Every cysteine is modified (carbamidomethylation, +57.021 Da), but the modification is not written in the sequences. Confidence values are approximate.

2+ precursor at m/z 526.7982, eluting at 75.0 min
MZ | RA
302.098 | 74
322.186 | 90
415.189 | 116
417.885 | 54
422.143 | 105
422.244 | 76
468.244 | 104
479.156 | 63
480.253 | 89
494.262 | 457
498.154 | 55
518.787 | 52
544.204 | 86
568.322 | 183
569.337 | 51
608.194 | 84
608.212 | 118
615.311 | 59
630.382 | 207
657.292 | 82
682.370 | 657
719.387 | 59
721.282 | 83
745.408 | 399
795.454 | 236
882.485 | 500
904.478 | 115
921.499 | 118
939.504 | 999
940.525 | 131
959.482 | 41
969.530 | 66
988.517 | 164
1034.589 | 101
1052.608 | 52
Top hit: IGSLNFVFR
Confidence in the match: 99%
Modifications: none
Calculated mass: 1051.5815 Da
Error: +0.4 ppm
Backbone bonds with an ion: 6 of 8
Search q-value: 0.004
Neutral mass: 1051.582 Da
Order not shown by the fragments: F6-V7, F8-R9
Interpreted peaks: 322.186 = y2+ +FR, 568.322 = y4+ +FV, 682.370 = y5+ +N, 795.454 = y6+ +L, 882.485 = y7+ +S, 939.504 = y8+ +G, 921.499 = y8-H2O+, 468.244 = b5-NH3+, 615.311 = b6-NH3+

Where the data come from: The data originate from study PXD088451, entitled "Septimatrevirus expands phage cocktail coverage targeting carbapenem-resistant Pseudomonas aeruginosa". The proteins had been digested by trypsin. Instrument | timsTOF HT.